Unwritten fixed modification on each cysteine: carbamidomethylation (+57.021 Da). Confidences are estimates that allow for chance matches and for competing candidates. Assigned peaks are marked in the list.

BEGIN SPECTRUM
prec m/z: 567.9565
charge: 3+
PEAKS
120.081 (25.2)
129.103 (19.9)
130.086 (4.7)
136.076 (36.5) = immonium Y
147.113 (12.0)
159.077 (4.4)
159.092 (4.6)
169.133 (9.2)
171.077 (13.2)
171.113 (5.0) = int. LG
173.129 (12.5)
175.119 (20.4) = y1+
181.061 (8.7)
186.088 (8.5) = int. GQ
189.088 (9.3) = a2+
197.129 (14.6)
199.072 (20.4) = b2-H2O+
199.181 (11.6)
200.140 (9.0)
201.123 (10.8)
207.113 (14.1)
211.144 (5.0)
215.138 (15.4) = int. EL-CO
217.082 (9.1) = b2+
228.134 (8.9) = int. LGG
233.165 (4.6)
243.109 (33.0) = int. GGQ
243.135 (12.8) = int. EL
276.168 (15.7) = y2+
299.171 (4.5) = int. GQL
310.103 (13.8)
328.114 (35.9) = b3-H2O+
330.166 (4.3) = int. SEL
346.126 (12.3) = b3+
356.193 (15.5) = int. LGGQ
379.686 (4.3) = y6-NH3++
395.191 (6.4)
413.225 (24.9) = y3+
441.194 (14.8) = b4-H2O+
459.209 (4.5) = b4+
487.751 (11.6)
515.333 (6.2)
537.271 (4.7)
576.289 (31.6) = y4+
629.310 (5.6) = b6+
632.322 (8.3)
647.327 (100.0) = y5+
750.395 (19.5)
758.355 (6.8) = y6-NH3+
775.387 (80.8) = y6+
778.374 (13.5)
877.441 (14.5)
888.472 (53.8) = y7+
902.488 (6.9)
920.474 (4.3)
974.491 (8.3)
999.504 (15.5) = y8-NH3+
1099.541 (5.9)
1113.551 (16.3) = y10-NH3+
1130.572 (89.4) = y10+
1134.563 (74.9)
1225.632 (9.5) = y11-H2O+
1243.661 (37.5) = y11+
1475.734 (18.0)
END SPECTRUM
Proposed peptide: ESELLGGQLQAYHTR
How sure: almost certain, 99%
Next best: nothing close
Chemical formula: C73H116N22O25
Error: -0.3 ppm
Backbone bonds with an ion: 12 of 14

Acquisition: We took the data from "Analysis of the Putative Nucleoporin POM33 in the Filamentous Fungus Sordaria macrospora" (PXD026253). The biological material was derived from Sordaria macrospora. The study asks which proteins interact with the putative nucleoporin POM33 in Sordaria macrospora, and whether it anchors the STRIPAK complex. TagRFP-T pulldowns from a POM33-TagRFP-T complemented deletion strain were compared with a free TagRFP-T control strain, with three biological replicates in two independent experiments, followed by label-free quantification. Experimental condition: material: mycelium; medium: biomalt maize medium (BMM), liquid; time: 3 days growth; extract: anti-TagRFP-T pulldown, in-gel tryptic digest. Protease used: trypsin. Measurements were performed with Q Exactive HF as the instrument. These are deconvoluted peaks, so an ion of higher charge, the precursor included, can appear at its 1+ m/z.